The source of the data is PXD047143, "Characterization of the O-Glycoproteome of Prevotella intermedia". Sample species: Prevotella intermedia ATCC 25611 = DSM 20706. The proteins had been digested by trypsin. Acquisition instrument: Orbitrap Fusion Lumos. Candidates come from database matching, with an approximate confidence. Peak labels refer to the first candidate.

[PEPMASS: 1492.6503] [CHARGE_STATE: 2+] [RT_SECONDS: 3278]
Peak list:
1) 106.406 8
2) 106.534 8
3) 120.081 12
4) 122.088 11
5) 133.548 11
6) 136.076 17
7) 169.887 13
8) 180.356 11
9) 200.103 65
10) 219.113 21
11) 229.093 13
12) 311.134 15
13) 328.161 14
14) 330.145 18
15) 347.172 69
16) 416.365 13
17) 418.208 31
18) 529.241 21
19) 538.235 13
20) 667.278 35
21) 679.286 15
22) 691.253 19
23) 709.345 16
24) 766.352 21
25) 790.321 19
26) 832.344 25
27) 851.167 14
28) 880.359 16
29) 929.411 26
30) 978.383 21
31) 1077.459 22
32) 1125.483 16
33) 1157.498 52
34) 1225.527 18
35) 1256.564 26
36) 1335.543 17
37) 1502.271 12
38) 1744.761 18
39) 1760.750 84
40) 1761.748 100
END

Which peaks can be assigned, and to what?
y4 = 538.235, y5 = 667.278, y7 = 929.411, y9 = 1157.498, y10 = 1256.564, y13^2 = 832.344, y14 = 1760.750, b2 = 200.103, b3 = 347.172, b4 = 418.208, b7 = 766.352, b10 = 1125.483, b3-17 = 330.145, b5-17 = 529.241, b8-17 = 880.359, int(FA) = 219.113, int(NN) = 229.093, int(NNV) = 328.161, F immonium = 120.081, Y immonium = 136.076, y14 13C = 1761.748

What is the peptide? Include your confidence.
  AQFAQYGMNNVPDEYVNNYVEEMMK | 0.99

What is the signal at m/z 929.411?
You are looking at y7 at m/z 929.411, which corresponds to the last 7 residues (YVEEMMK), charge 1+.

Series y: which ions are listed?
y4, y5, y7, y9, y10, y13 and y14.